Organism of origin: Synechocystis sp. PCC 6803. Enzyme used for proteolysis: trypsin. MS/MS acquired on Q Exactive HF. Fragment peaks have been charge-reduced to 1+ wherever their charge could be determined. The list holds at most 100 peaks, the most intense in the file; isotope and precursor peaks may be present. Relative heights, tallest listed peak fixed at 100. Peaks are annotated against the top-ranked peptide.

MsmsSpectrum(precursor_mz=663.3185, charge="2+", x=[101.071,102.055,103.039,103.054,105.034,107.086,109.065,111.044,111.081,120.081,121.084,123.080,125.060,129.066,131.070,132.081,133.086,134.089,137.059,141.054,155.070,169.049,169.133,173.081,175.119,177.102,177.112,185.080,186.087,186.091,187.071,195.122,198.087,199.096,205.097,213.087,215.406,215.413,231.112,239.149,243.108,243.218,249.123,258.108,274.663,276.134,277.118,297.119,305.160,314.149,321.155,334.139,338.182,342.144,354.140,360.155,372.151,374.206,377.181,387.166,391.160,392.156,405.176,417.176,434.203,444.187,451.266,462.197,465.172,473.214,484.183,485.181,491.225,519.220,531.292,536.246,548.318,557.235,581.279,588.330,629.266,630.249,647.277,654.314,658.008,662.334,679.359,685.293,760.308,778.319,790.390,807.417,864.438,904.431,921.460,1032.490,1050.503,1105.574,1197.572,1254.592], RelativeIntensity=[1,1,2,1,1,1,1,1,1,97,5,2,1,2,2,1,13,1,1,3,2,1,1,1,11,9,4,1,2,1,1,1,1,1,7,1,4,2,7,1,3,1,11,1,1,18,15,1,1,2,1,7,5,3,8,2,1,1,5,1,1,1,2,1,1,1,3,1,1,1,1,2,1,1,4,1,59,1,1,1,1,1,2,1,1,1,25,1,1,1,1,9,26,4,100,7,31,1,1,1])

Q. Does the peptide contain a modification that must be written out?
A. None to report.

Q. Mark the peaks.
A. 175.119 y1+ +R, 338.182 y2+ +Y, 451.266 y3+ +L, 548.318 y4+ +P, 679.359 y5+ +M, 807.417 y6+ +Q, 864.438 y7+ +G, 921.460 y8+ +G, 1050.503 y9+ +E, 1197.572 y10+ +F, 1254.592 y11+ +G, 129.066 b2+ +AG, 276.134 b3+ +F, 405.176 b4+ +E, 462.197 b5+ +G, 519.220 b6+ +G, 647.277 b7+ +Q, 778.319 b8+ +M, 321.155 y2-NH3+, 531.292 y4-NH3+, 790.390 y6-NH3+, 904.431 y8-NH3+, 1032.490 y9-H2O+, 387.166 b4-H2O+, 444.187 b5-H2O+, 629.266 b7-H2O+, 630.249 b7-NH3+, 760.308 b8-H2O+, 101.071 a2+, 377.181 a4+, 434.203 a5+, 491.225 a6+, 654.314 parent-H2O++, 177.102 internal-GF-CO, 186.087 internal-GQ, 187.071 internal-EG, 205.097 internal-GF, 243.108 internal-GGQ, 249.123 internal-FE-CO, 277.118 internal-FE, 334.139 internal-GFE, 372.151 internal-EGGQ, 374.206 internal-PLY, 391.160 internal-GFEG, 102.055 imm. E, 120.081 imm. F, 121.084 imm. F isotope

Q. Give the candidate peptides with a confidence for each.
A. AGFEGGQMPLYR
Probability: 0.99